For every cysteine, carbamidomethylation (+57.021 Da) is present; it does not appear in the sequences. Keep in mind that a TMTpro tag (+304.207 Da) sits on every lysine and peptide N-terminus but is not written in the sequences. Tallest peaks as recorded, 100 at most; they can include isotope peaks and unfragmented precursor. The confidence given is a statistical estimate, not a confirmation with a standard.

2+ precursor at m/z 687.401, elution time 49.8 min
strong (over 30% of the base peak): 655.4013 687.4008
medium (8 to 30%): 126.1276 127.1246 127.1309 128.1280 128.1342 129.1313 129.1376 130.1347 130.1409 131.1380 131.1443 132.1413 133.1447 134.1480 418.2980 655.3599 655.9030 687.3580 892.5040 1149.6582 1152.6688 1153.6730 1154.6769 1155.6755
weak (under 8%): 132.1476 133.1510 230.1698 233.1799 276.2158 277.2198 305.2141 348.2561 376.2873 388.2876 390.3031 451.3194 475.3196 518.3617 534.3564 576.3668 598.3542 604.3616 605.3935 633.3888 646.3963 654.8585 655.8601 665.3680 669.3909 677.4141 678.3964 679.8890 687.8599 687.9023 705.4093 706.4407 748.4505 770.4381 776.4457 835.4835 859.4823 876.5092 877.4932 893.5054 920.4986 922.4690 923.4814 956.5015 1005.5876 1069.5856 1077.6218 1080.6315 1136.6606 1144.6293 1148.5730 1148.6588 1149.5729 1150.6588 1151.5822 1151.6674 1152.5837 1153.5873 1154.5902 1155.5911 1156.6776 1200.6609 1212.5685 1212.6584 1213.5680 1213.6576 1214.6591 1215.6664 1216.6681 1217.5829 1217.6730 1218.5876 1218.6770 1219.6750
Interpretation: IGETAM[Oxidation]K
Confidence: 0.99
Mods: oxidation on M6
Chemical formula: C47[13C]14H106N10[15N]4O18S
Theoretical neutral mass: 1372.7881 Da
Intensity explained: 67%
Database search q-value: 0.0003
Observed mass: 1372.787 Da
Interpreted peaks: 655.40 (prec-CH4SO^2+) | 687.40 (prec^2+) | 127.12 (tag reporter) | 129.14 (tag reporter) | 130.13 (tag reporter) | 129.13 (tag reporter) | 128.13 (tag reporter) | 128.13 (tag reporter) | 130.14 (tag reporter) | 127.13 (tag reporter) | 655.90 (prec-CH4SO^2+ 13C) | 131.14 (tag reporter) | 133.14 (tag reporter) | 126.13 (tag reporter) | 134.15 (tag reporter) | 418.30 (b1) | 131.14 (tag reporter) | 892.50 (y6-CH4SO) | 132.14 (tag reporter) | 133.15 (tag reporter) | 687.90 (prec^2+ 13C) | 132.15 (tag reporter) | 956.50 (y6) | 451.32 (y1) | 390.30 (a1) | 776.45 (b5) | 305.21 (cleaved tag) | 604.36 (b3) | 706.44 (y4-CH4SO) | 534.36 (y2-CH4SO) | 705.41 (b4) | 605.39 (y3-CH4SO) | 859.48 (b6-CH4SO) | 770.44 (y4) | 475.32 (b2) | 669.39 (y3) | 678.40 (prec-H2O^2+) | 923.48 (b6) | 598.35 (y2) | 835.48 (y5-CH4SO) | 576.37 (a3) | 748.45 (a5) | 893.51 (y6-CH4SO 13C) | 677.41 (a4)

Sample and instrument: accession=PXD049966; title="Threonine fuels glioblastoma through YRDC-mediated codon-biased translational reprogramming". Origin (species): Homo sapiens. Sample details: strain: GSC456; material: glioblastoma stem cells; health: glioblastoma; fraction: 04. Enzyme used for proteolysis: trypsin. For these measurements the instrument was Orbitrap Fusion Lumos and fragmentation was done by HCD.